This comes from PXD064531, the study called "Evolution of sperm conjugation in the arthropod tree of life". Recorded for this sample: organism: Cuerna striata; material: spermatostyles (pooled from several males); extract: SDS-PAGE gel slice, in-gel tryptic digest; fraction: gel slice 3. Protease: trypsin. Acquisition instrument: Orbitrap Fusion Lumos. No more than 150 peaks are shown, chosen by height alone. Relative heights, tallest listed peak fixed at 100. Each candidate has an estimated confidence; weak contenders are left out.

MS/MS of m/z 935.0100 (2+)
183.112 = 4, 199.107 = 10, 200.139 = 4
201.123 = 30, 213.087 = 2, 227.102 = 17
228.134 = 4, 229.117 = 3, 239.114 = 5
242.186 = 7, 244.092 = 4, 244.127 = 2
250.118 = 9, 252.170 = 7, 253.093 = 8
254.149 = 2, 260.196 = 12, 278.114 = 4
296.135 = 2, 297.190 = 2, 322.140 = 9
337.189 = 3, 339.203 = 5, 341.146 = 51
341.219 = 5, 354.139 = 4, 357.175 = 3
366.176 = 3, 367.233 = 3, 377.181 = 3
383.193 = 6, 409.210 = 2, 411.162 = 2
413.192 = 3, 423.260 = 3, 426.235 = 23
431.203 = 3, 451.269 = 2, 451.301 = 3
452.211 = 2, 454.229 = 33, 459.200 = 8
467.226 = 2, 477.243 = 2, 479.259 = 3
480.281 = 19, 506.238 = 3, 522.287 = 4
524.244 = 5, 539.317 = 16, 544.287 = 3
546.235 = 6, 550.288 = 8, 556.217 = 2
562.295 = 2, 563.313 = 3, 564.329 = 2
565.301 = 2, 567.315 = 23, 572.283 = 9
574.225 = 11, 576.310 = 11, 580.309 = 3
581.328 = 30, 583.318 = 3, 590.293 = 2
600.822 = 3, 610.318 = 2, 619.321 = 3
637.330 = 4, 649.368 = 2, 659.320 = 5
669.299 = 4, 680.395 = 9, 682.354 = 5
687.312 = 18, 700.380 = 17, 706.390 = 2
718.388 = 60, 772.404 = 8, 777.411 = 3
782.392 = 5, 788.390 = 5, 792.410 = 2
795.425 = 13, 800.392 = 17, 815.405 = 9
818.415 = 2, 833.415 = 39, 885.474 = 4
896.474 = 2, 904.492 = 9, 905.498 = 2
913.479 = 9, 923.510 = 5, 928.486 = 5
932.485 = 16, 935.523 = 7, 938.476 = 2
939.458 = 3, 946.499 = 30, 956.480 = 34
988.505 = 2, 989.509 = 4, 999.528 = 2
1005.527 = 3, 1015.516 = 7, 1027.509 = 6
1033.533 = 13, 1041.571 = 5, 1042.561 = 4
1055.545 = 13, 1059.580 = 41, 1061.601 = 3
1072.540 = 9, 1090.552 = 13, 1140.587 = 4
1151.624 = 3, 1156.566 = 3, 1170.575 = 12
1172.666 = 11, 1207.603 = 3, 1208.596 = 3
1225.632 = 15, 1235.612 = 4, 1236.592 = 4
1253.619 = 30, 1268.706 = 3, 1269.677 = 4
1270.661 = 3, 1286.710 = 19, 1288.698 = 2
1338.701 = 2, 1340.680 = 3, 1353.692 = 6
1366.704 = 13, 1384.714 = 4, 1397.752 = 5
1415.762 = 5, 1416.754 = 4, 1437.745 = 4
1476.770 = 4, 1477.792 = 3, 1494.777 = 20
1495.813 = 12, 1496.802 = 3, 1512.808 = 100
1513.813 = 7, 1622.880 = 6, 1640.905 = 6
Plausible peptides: {"DLKPENILIDHTGYLK": "65%", "DLKPENILLDHTGYIK": "35%"}
Measured neutral mass: 1868.005 Da
Annotated peaks (top candidate): 1512.808: y13; 718.388: y6; 341.146: internal PEN; 1059.580: y9; 833.415: y7; 454.229: internal PENI; 201.123: a2; 946.499: y8; 581.328: y5; 567.315: b10-H2O 2+; 1286.710: y11; 480.281: y4; 700.380: y6-H2O; 227.102: internal PE; 260.196: y2; 1172.666: y10; 199.107: internal PE-CO; 322.140: internal TGY; 815.405: y7-H2O; 680.395: internal PENILI; 459.200: internal HTGY; 253.093: internal DH; 242.186: y2-H2O; 1513.813: y13 isotope; 1640.905: y14; 1622.880: y14-H2O; 1397.752: y12-H2O; 239.114: internal HT; 928.486: y8-H2O; 339.203: b3-H2O; 923.510: b8; 341.219: internal NIL; 1041.571: y9-H2O; 1415.762: y12; 1042.561: y9-NH3; 1269.677: y11-NH3; 228.134: internal NI; 1416.754: y12 isotope; 354.139: internal DHT; 200.139: internal NI-CO; 244.092: internal EN; 423.260: y3; 229.117: b2; 357.175: internal ENI; 366.176: internal IDH; 1268.706: y11-H2O; 563.313: y5-H2O; 479.259: internal LIDH; 1151.624: b10; 411.162: internal DHTG; 467.226: internal IDHT; 1288.698: b11; 565.301: b5-H2O; 296.135: internal HTG
Another precursor seems to contribute: NYVGPGIDVPAPDVGTSGR/2 at m/z 935.97, with 278.114: b2; 377.181: b3; 477.243: y5; 576.310: y6; 788.390: y8; 956.480: y10; 1055.545: y11; 1170.575: y12; 1340.680: y14